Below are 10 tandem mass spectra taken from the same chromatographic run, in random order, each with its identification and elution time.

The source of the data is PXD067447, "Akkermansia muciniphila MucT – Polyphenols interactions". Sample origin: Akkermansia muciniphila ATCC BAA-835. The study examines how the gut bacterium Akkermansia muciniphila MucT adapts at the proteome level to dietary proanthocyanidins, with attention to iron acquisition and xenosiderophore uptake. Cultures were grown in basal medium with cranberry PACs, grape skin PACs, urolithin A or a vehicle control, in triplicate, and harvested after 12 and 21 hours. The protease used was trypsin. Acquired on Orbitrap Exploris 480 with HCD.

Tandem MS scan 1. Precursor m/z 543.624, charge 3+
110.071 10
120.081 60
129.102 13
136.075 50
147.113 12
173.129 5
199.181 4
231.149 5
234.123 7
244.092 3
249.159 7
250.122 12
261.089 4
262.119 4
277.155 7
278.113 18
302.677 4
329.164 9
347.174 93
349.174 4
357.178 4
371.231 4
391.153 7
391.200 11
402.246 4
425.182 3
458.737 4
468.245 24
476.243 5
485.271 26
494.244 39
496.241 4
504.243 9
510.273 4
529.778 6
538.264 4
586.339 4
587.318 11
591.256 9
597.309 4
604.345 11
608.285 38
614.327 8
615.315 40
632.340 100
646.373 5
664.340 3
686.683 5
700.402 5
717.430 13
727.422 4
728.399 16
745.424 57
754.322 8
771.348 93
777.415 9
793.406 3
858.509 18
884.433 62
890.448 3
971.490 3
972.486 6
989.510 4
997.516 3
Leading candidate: KLENFLIYNFPCK [99%]
Peak labels: 147.113 = y1; 250.122 = y2; 347.174 = y3; 494.244 = y4; 608.285 = y5; 771.348 = y6; 884.433 = y7; 997.516 = y8; 371.231 = b3; 485.271 = b4; 632.340 = b5; 745.424 = b6; 858.509 = b7; 129.102 = y1-H2O; 329.164 = y3-H2O; 591.256 = y5-NH3; 754.322 = y6-NH3; 468.245 = b4-NH3; 614.327 = b5-H2O; 615.315 = b5-NH3; 728.399 = b6-NH3; 604.345 = a5; 717.430 = a6; 234.123 = int NF-CO; 244.092 = int EN; 249.159 = int IY-CO; 262.119 = int NF; 277.155 = int IY; 278.113 = int YN; 357.178 = int LEN; 391.200 = int IYN; 425.182 = int YNF; 504.243 = int LENF; 538.264 = int IYNF; 120.081 = imm(F); 136.075 = imm(Y)
Likely also present: LSEAGKEDAALLGHMMLAVGR (4+), giving 402.246 = y4; 646.373 = y6; 777.415 = y7; 971.490 = y9
Elution time: 37.3 minutes

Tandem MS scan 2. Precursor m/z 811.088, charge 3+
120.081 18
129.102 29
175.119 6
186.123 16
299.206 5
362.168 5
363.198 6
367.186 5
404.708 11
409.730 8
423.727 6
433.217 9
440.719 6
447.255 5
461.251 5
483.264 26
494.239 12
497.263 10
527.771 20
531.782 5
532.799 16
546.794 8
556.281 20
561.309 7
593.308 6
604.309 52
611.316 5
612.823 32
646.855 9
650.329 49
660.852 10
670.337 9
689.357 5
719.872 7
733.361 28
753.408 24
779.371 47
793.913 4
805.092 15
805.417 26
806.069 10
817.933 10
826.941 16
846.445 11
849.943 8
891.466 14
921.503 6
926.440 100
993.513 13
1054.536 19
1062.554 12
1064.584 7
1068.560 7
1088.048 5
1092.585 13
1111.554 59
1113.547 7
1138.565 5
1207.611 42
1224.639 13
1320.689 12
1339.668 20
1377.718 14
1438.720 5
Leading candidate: RFEKGDIFVDLGKFEGVMTSR [99%]
Peak labels: 175.119 = y1; 363.198 = y3; 494.239 = y4; 593.308 = y5; 650.329 = y6; 779.371 = y7; 926.440 = y8; 1054.536 = y9; 527.771 = y9²⁺; 1111.554 = y10; 556.281 = y10²⁺; 1224.639 = y11; 612.823 = y11²⁺; 1339.668 = y12; 670.337 = y12²⁺; 719.872 = y13²⁺; 849.943 = y15²⁺; 433.217 = b3; 561.309 = b4; 733.361 = b6; 367.186 = b6²⁺; 846.445 = b7; 423.727 = b7²⁺; 993.513 = b8; 497.263 = b8²⁺; 1092.585 = b9; 546.794 = b9²⁺; 1207.611 = b10; 604.309 = b10²⁺; 1320.689 = b11; 660.852 = b11²⁺; 1377.718 = b12; 689.357 = b12²⁺; 753.408 = b13²⁺; 826.941 = b14²⁺; 891.466 = b15²⁺; 817.933 = b14-H2O²⁺; 1064.584 = a9; 805.417 = prec-NH3³⁺; 186.123 = int KG; 299.206 = int LGK; 362.168 = int FVD; 120.081 = imm(F)
Elution time: 38.0 minutes

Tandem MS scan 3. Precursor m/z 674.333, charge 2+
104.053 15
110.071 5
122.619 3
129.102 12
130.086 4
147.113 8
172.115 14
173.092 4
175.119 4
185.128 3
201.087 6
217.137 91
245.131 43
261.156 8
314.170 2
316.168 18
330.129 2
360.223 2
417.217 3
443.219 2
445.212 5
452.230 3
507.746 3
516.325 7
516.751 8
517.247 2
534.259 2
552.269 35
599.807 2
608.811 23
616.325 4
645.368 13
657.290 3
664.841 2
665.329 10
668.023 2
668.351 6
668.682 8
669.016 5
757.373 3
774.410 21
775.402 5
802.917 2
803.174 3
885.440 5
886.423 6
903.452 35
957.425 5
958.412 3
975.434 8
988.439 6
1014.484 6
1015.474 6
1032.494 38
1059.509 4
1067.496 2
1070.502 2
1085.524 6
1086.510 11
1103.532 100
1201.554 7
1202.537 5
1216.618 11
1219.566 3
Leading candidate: MLAEEEERVNK [99%]
Peak labels: 147.113 = y1; 261.156 = y2; 360.223 = y3; 516.325 = y4; 645.368 = y5; 774.410 = y6; 903.452 = y7; 452.230 = y7²⁺; 1032.494 = y8; 516.751 = y8²⁺; 1103.532 = y9; 552.269 = y9²⁺; 1216.618 = y10; 608.811 = y10²⁺; 245.131 = b2; 316.168 = b3; 445.212 = b4; 988.439 = b8; 1201.554 = b10; 129.102 = y1-H2O; 130.086 = y1-NH3; 885.440 = y7-H2O; 886.423 = y7-NH3; 443.219 = y7-H2O²⁺; 1014.484 = y8-H2O; 1015.474 = y8-NH3; 507.746 = y8-H2O²⁺; 1085.524 = y9-H2O; 1086.510 = y9-NH3; 599.807 = y10-H2O²⁺; 217.137 = a2; 417.217 = a4; 665.329 = prec-H2O²⁺; 173.092 = int AE-CO; 185.128 = int LA; 201.087 = int AE; 314.170 = int LAE; 330.129 = int AEE; 104.053 = imm(M)
Elution time: 11.9 minutes

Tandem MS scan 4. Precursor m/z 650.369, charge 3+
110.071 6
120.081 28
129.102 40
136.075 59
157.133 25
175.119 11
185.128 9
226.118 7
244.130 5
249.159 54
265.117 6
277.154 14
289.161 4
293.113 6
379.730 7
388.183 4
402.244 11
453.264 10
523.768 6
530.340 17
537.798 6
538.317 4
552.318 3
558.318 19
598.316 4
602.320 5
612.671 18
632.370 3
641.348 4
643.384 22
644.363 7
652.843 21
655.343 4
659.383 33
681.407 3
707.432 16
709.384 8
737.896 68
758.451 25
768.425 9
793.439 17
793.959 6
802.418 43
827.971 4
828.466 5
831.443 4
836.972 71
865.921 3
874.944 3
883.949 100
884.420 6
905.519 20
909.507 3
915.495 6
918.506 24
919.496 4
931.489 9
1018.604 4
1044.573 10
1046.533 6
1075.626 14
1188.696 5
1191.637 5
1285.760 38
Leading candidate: LYSGDKPLGLFVEKLNR [99%]
Peak labels: 175.119 = y1; 289.161 = y2; 402.244 = y3; 530.340 = y4; 659.383 = y5; 758.451 = y6; 379.730 = y6²⁺; 905.519 = y7; 453.264 = y7²⁺; 1018.604 = y8; 1075.626 = y9; 538.317 = y9²⁺; 1285.760 = y11; 643.384 = y11²⁺; 707.432 = y12²⁺; 836.972 = y15²⁺; 558.318 = y15³⁺; 918.506 = y16²⁺; 612.671 = y16³⁺; 277.154 = b2; 931.489 = b9; 1044.573 = b10; 1191.637 = b11; 827.971 = y15-H2O²⁺; 828.466 = y15-NH3²⁺; 249.159 = a2; 644.363 = prec-H2O³⁺; 244.130 = int DK; 388.183 = int SGDK; 120.081 = imm(F); 136.075 = imm(Y)
Elution time: 31.5 minutes

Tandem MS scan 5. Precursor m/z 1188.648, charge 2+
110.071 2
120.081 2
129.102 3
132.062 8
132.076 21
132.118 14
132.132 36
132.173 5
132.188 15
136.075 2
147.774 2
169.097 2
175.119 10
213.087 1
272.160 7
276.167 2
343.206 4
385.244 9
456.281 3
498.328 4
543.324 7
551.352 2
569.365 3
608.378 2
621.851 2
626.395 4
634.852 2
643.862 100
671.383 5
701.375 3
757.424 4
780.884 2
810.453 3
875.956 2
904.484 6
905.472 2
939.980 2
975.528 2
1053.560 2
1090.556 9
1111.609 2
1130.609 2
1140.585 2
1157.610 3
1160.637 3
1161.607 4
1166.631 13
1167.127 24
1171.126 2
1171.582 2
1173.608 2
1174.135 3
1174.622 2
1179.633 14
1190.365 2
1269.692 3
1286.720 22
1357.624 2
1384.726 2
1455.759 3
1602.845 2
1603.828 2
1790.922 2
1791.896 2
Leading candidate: SAILLAGMFADGTTTVRQPAVTR [90%]
Peak labels: 175.119 = y1; 276.167 = y2; 543.324 = y5; 671.383 = y6; 1286.720 = y12; 643.862 = y12²⁺; 701.375 = y13²⁺; 875.956 = y16²⁺; 939.980 = y18²⁺; 272.160 = b3; 385.244 = b4; 498.328 = b5; 569.365 = b6; 757.424 = b8; 975.528 = b10; 1090.556 = b11; 810.453 = y7-NH3; 1269.692 = y12-NH3; 634.852 = y12-H2O²⁺; 1384.726 = y13-NH3; 1455.759 = y14-NH3; 551.352 = b6-H2O; 608.378 = b7-H2O; 1179.633 = prec-H2O²⁺; 169.097 = int PA; 120.081 = imm(F)
Elution time: 37.0 minutes

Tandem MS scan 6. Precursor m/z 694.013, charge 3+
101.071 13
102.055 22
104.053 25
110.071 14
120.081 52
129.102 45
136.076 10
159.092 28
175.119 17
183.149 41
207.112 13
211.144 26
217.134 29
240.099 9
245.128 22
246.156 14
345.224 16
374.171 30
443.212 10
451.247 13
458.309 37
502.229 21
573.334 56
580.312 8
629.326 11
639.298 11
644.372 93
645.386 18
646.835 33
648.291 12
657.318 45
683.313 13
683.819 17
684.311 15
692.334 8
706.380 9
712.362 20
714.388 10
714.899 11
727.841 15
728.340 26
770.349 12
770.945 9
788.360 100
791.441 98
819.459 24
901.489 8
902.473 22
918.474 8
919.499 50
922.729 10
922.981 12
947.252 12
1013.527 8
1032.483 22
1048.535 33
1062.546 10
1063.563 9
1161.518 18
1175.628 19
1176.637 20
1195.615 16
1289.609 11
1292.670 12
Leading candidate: DKGDLGAMPFEQFADLVAR [98%]
Peak labels: 175.119 = y1; 246.156 = y2; 345.224 = y3; 458.309 = y4; 573.334 = y5; 644.372 = y6; 791.441 = y7; 919.499 = y8; 1048.535 = y9; 1195.615 = y10; 1292.670 = y11; 646.835 = y11²⁺; 712.362 = y12²⁺; 657.318 = b7; 788.360 = b8; 443.212 = b9²⁺; 1032.483 = b10; 1161.518 = b11; 901.489 = y8-H2O; 902.473 = y8-NH3; 451.247 = y8-H2O²⁺; 770.349 = b8-H2O; 629.326 = a7; 217.134 = int PF-CO; 245.128 = int PF; 374.171 = int PFE; 502.229 = int PFEQ; 101.071 = imm(Q); 102.055 = imm(E); 104.053 = imm(M); 120.081 = imm(F)
Elution time: 47.9 minutes

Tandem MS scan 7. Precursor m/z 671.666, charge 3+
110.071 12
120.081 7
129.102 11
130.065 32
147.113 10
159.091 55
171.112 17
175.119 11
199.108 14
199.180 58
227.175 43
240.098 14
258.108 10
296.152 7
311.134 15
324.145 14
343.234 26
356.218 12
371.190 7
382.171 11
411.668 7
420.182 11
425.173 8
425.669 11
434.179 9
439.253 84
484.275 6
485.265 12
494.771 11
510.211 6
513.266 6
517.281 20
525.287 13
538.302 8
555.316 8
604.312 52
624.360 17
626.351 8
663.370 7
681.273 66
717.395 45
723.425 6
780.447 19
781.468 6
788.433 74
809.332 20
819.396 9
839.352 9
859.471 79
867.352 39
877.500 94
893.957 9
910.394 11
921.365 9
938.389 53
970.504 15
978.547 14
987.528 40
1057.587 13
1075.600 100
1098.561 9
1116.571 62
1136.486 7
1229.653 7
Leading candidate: HWGEGNWAPTPGVVNHVR [99%]
Peak labels: 175.119 = y1; 525.287 = y4; 624.360 = y5; 723.425 = y6; 780.447 = y7; 877.500 = y8; 439.253 = y8²⁺; 978.547 = y9; 1075.600 = y10; 538.302 = y10²⁺; 324.145 = b2; 510.211 = b4; 681.273 = b6; 867.352 = b7; 434.179 = b7²⁺; 938.389 = b8; 1136.486 = b10; 1057.587 = y10-H2O; 425.173 = b7-H2O²⁺; 425.669 = b7-NH3²⁺; 921.365 = b8-NH3; 296.152 = a2; 839.352 = a7; 910.394 = a8; 171.112 = int PT-CO; 199.108 = int PT; 110.071 = imm(H); 159.091 = imm(W)
Elution time: 24.6 minutes

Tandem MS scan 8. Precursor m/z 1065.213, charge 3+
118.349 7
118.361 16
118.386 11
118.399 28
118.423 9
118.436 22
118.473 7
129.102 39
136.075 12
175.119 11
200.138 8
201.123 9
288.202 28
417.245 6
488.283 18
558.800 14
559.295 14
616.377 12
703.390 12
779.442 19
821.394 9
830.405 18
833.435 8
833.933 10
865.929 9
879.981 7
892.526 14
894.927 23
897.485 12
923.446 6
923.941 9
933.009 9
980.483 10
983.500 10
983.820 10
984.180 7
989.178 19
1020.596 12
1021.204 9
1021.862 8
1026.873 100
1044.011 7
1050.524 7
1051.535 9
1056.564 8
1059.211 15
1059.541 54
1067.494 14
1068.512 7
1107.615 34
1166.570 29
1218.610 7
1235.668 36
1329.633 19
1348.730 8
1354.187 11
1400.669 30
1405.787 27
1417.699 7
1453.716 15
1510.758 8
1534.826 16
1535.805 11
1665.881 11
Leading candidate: DLPPRTEEEVYAKMEGIQSQLYKAELR [99%]
Peak labels: 175.119 = y1; 288.202 = y2; 417.245 = y3; 488.283 = y4; 616.377 = y5; 779.442 = y6; 892.526 = y7; 1107.615 = y9; 1235.668 = y10; 1405.787 = y12; 703.390 = y12²⁺; 1534.826 = y13; 833.435 = y14²⁺; 897.485 = y15²⁺; 933.009 = y16²⁺; 989.178 = y25³⁺; 1026.873 = y26³⁺; 1067.494 = b9; 1166.570 = b10; 1329.633 = b11; 1400.669 = b12; 830.405 = b14²⁺; 894.927 = b15²⁺; 923.446 = b16²⁺; 1044.011 = b18²⁺; 1453.716 = b25²⁺; 1510.758 = b13-H2O; 821.394 = b14-H2O²⁺; 201.123 = a2; 1059.211 = prec-H2O³⁺; 1059.541 = prec-NH3³⁺; 200.138 = int AK; 136.075 = imm(Y); 833.933 = y14²⁺ isotope; 923.941 = b16²⁺ isotope
Elution time: 39.2 minutes

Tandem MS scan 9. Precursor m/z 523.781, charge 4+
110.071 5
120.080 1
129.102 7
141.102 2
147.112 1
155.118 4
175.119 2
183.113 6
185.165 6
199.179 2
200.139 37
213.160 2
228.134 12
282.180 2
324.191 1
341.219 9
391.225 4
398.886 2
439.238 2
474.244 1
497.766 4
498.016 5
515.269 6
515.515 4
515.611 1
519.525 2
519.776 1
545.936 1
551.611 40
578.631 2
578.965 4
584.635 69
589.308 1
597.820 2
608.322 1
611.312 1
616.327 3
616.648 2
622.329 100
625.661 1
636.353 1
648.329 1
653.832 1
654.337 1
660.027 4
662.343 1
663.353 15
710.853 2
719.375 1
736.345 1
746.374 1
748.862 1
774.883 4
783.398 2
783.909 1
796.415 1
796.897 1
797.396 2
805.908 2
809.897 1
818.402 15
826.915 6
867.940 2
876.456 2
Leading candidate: NLLVSGANERQEQPRQPR [99%]
Peak labels: 175.119 = y1; 391.225 = y6²⁺; 519.776 = y8²⁺; 597.820 = y9²⁺; 398.886 = y9³⁺; 662.343 = y10²⁺; 719.375 = y11²⁺; 783.398 = y13²⁺; 826.915 = y14²⁺; 551.611 = y14³⁺; 876.456 = y15²⁺; 584.635 = y15³⁺; 622.329 = y16³⁺; 660.027 = y17³⁺; 228.134 = b2; 341.219 = b3; 636.353 = y5-NH3; 589.308 = y9-NH3²⁺; 653.832 = y10-NH3²⁺; 710.853 = y11-NH3²⁺; 746.374 = y12-NH3²⁺; 774.883 = y13-NH3²⁺; 818.402 = y14-NH3²⁺; 867.940 = y15-NH3²⁺; 324.191 = b3-NH3; 200.139 = a2; 519.525 = prec-NH3⁴⁺; 185.165 = int LV-CO; 213.160 = int LV; 654.337 = y10-NH3²⁺ isotope
Elution time: 13.7 minutes

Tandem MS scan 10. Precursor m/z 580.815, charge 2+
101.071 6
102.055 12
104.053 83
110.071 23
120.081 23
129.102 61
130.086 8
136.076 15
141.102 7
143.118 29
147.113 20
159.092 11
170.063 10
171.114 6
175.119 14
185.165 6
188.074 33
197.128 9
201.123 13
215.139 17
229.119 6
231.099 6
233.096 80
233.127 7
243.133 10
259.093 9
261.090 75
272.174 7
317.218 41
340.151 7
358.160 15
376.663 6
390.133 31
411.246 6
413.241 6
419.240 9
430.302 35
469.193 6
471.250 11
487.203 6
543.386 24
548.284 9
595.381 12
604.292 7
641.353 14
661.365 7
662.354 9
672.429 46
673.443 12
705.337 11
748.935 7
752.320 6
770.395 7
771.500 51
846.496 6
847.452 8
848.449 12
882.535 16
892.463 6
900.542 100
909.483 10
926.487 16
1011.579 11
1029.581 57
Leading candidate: MEEVEIIGIK [99%]
Peak labels: 147.113 = y1; 317.218 = y3; 430.302 = y4; 543.386 = y5; 672.429 = y6; 771.500 = y7; 900.542 = y8; 1029.581 = y9; 261.090 = b2; 390.133 = b3; 129.102 = y1-H2O; 130.086 = y1-NH3; 882.535 = y8-H2O; 1011.579 = y9-H2O; 233.096 = a2; 143.118 = int IG-CO; 171.114 = int IG; 201.123 = int EV-CO; 215.139 = int EI-CO; 229.119 = int EV; 231.099 = int EE-CO; 243.133 = int EI; 259.093 = int EE; 340.151 = int EEV-H2O; 358.160 = int EEV; 413.241 = int EIIG; 487.203 = int EEVE; 102.055 = imm(E); 104.053 = imm(M)
Elution time: 30.5 minutes